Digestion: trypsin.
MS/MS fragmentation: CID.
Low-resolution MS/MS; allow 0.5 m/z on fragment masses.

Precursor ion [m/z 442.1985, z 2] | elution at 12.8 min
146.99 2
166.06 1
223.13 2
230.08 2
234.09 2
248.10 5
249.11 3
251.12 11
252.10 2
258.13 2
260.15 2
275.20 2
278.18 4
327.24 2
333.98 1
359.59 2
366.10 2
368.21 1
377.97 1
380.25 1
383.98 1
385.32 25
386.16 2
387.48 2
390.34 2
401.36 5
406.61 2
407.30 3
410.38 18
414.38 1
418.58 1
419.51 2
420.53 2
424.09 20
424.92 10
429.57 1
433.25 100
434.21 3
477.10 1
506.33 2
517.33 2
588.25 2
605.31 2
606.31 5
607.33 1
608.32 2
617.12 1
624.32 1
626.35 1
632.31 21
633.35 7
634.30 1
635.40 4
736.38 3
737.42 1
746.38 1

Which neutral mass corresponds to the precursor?
In daltons, 882.382, from (m/z − 1.00728) × 2.

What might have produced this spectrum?
M(+15.99)TEVEMK (confidence 0.99)

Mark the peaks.
433.25 parent-H2O 2+
606.31 b5
635.40 y5
278.18 y2
736.38 y6
249.11 b2
407.30 y3
588.25 b5-H2O
146.99 y1
737.42 y6 M+1
607.33 b5 M+1